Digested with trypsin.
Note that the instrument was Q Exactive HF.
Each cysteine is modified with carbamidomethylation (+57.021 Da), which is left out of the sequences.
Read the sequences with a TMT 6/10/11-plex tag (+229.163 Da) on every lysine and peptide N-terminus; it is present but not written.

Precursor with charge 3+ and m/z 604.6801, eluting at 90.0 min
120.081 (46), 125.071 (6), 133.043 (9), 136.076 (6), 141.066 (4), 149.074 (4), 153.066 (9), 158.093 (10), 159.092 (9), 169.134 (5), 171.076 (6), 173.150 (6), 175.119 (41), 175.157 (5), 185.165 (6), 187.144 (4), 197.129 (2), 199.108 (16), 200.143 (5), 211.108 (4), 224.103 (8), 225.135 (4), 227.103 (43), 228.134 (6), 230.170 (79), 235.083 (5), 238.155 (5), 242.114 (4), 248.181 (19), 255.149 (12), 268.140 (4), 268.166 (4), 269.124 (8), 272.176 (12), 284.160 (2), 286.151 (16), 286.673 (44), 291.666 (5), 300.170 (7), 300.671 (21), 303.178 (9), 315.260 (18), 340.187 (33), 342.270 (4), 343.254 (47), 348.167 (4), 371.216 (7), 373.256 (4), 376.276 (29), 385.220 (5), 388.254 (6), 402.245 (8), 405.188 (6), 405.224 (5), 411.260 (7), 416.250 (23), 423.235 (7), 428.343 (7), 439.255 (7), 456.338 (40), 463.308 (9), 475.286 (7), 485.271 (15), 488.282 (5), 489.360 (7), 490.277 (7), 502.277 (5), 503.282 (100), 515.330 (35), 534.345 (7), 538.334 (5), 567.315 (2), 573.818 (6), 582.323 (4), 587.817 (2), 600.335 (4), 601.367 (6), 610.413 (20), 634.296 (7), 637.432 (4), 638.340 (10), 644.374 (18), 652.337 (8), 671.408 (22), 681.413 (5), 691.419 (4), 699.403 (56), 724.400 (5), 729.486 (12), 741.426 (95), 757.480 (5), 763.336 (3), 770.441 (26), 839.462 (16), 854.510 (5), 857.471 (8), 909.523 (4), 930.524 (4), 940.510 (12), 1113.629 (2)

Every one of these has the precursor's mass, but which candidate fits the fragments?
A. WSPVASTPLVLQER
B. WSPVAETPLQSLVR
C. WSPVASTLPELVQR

Answer: C, WSPVASTLPELVQR. Tally of matched b and y ions: 10 for A, 7 for B and 15 for C.

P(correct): 99%
Marked peaks: 175.119 -> y1 +R, 303.178 -> y2 +Q, 402.245 -> y3 +V, 515.330 -> y4 +L, 644.374 -> y5 +E, 741.426 -> y6 +P, 371.216 -> y6(2+), 854.510 -> y7 +L, 1113.629 -> y10 +AST, 416.250 -> b1 +W, 503.282 -> b2 +S, 600.335 -> b3 +P, 699.403 -> b4 +V, 770.441 -> b5 +A, 857.471 -> b6 +S, 158.093 -> y1-NH3, 286.151 -> y2-NH3, 385.220 -> y3-NH3, 724.400 -> y6-NH3, 485.271 -> b2-H2O, 582.323 -> b3-H2O, 839.462 -> b6-H2O, 940.510 -> b7-H2O, 388.254 -> a1, 475.286 -> a2, 671.408 -> a4, 268.166 -> int PVA, 284.160 -> int SPV, 340.187 -> int LPE, 439.255 -> int PELV, 567.315 -> int PELVQ, 159.092 -> immonium W, 230.170 -> cleaved tag